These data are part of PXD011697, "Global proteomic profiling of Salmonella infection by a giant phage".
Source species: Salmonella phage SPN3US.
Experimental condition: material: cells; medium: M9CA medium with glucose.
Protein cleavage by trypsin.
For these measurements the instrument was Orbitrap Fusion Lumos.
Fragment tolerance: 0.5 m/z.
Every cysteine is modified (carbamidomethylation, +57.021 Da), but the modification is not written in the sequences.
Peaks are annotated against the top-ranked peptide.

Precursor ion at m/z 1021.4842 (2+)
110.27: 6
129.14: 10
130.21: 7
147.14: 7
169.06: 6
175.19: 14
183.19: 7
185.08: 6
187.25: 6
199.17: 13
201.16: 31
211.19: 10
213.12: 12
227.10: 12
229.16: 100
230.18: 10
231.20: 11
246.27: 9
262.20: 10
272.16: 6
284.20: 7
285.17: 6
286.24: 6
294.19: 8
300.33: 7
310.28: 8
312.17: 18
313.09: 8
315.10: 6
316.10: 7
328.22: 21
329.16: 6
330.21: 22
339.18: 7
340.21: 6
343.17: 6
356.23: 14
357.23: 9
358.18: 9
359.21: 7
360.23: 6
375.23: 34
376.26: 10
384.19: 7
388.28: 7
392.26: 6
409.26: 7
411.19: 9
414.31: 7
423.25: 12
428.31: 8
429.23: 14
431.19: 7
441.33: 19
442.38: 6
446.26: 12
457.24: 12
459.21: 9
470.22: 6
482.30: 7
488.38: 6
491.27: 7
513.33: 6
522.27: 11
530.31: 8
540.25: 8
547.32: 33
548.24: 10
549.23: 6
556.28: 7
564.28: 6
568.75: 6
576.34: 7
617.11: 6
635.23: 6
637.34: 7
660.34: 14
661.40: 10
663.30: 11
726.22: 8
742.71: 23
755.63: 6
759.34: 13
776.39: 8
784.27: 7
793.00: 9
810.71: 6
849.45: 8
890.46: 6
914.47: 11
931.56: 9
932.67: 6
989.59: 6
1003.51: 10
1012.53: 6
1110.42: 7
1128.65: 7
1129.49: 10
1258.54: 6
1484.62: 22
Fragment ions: 175.19 y1, 201.16 a2, 211.19 b2-H2O, 229.16 b2, 262.20 y2, 300.33 a3, 310.28 b3-H2O, 328.22 b3, 375.23 y3, 376.26 y3 isotope, 429.23 a4, 457.24 b4, 540.25 b5-H2O, 547.32 y5, 548.24 y5 isotope, 637.34 b6-H2O, 660.34 y6, 759.34 y7, 914.47 y9-NH3, 931.56 y9, 932.67 y9 isotope, 1012.53 parent-H2O++, 1129.49 y11, 1258.54 y12, 1484.62 y14
Shortlist: {"VEVETPEEN[Ammonia-loss]TGDVIGDLSR": 0.70}
Precursor neutral mass: 2040.954 Da